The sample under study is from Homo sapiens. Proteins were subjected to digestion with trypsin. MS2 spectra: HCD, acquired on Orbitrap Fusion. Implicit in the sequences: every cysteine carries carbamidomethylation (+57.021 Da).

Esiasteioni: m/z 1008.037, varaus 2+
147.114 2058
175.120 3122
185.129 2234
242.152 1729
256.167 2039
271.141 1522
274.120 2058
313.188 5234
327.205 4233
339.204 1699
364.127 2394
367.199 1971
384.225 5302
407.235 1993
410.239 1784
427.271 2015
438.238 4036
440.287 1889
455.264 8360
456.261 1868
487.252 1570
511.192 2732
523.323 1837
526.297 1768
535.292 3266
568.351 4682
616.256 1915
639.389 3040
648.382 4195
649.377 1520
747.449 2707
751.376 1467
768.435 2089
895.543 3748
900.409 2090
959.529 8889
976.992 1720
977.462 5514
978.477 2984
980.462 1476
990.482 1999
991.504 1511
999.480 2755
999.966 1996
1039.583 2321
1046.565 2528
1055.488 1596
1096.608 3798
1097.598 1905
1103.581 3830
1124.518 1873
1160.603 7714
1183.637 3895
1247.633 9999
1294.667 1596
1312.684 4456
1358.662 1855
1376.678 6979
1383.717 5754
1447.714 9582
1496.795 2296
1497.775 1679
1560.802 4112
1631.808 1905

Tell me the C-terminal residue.
Residue: lysine (K).

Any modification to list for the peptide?
Yes, the peptide carries oxidation on M18.

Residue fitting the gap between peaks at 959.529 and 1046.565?
The step is 87.036; serine (S) has residue mass 87.032 and matches it.

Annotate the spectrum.
147.114 = y_1, 185.129 = b_2, 242.152 = int LQ, 256.167 = int AAL, 271.141 = int QAA, 313.188 = b_3, 327.205 = int AALA, 367.199 = b_4-17, 384.225 = b_4, 407.235 = y_3, 427.271 = a_5, 438.238 = b_5-17, 455.264 = b_5, 535.292 = y_4, 568.351 = b_6, 639.389 = b_7, 648.382 = y_5, 747.449 = y_6, 768.435 = b_8, 959.529 = y_8, 1039.583 = y_10-64, 1046.565 = y_9, 1096.608 = y_11-64, 1103.581 = y_10, 1160.603 = y_11, 1183.637 = y_12-64, 1247.633 = y_12, 1312.684 = y_13-64, 1358.662 = y_13-18, 1376.678 = y_13, 1383.717 = y_14-64, 1447.714 = y_14, 1496.795 = y_15-64, 1560.802 = y_15

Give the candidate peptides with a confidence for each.
ALQAALAESGGSPDVLQM[+15.9949]LK
Assignment confidence: secure, 99%

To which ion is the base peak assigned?
Assignment for m/z 1247.633: y_12, i.e. the last 12 residues (SGGSPDVLQMLK), charge 1+.